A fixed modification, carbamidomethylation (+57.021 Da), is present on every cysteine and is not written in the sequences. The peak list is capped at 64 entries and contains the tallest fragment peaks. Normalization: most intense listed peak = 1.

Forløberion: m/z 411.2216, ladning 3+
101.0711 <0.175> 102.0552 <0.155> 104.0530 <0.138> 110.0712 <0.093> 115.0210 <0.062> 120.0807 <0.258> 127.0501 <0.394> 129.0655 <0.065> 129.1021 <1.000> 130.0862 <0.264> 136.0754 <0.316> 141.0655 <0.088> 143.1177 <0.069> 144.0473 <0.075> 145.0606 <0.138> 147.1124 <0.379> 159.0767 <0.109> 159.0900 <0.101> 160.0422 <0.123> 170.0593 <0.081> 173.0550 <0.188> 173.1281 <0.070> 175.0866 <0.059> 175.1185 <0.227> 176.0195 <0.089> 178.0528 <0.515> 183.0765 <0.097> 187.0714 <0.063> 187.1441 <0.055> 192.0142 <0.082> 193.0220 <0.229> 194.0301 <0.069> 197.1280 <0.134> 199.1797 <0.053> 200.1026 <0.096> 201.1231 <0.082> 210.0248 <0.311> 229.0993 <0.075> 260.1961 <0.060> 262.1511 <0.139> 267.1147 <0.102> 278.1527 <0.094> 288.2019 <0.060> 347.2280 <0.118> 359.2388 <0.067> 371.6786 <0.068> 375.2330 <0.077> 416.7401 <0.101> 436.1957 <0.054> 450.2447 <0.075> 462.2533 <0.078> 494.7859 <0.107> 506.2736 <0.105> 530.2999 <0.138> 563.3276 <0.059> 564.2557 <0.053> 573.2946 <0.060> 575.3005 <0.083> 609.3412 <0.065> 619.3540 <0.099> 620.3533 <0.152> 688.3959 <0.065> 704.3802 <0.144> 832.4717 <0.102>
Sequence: GDAGVKELDSLK
Match probability: 0.99
Lower-ranked matches: -
Modified residues: none | Molecular formula: C52H90N14O20 | Monoisotopic mass: 1230.6456 Da | Precursor mass error: -2.1 ppm | Explained intensity: 33% | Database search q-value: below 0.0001 | Stretches of unproven order: G1-D2, G4-V5, E7-L8
Peaks accounted for:
101.0711 <0.175>(?) 102.0552 <0.155>(imm(E)) 104.0530 <0.138>(?) 110.0712 <0.093>(?) 115.0210 <0.062>(?) 120.0807 <0.258>(?) 127.0501 <0.394>(?) 129.0655 <0.065>(?) 129.1021 <1.000>(y1-H2O) 130.0862 <0.264>(y1-NH3) 136.0754 <0.316>(?) 141.0655 <0.088>(?) 143.1177 <0.069>(?) 144.0473 <0.075>(?) 145.0606 <0.138>(a2) 147.1124 <0.379>(y1) 159.0767 <0.109>(?) 159.0900 <0.101>(?) 160.0422 <0.123>(?) 170.0593 <0.081>(?) 173.0550 <0.188>(b2) 173.1281 <0.070>(?) 175.0866 <0.059>(?) 175.1185 <0.227>(?) 176.0195 <0.089>(?) 178.0528 <0.515>(?) 183.0765 <0.097>(?) 187.0714 <0.063>(?) 187.1441 <0.055>(?) 192.0142 <0.082>(?) 193.0220 <0.229>(?) 194.0301 <0.069>(?) 197.1280 <0.134>(?) 199.1797 <0.053>(?) 200.1026 <0.096>(?) 201.1231 <0.082>(?) 210.0248 <0.311>(?) 229.0993 <0.075>(?) 260.1961 <0.060>(y2) 262.1511 <0.139>(?) 267.1147 <0.102>(?) 278.1527 <0.094>(?) 288.2019 <0.060>(?) 347.2280 <0.118>(y3) 359.2388 <0.067>(?) 371.6786 <0.068>(?) 375.2330 <0.077>(?) 416.7401 <0.101>(y7^2+) 436.1957 <0.054>(?) 450.2447 <0.075>(?) 462.2533 <0.078>(y4) 494.7859 <0.107>(y9^2+) 506.2736 <0.105>(?) 530.2999 <0.138>(y10^2+) 563.3276 <0.059>(?) 564.2557 <0.053>(?) 573.2946 <0.060>(?) 575.3005 <0.083>(?) 609.3412 <0.065>(?) 619.3540 <0.099>(?) 620.3533 <0.152>(?) 688.3959 <0.065>(?) 704.3802 <0.144>(y6) 832.4717 <0.102>(y7)

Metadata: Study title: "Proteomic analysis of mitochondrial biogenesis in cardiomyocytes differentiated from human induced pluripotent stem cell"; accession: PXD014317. Species in the dataset: Homo sapiens and Mus musculus. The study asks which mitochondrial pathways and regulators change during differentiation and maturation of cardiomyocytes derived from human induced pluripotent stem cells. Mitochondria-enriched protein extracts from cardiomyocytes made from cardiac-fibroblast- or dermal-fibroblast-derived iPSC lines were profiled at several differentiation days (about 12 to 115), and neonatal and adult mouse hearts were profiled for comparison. Recorded for this sample: material: heart; time: adult (90 days); extract: mitochondria-enriched protein extract. The digestion used trypsin. Tandem mass spectra were obtained on Q Exactive.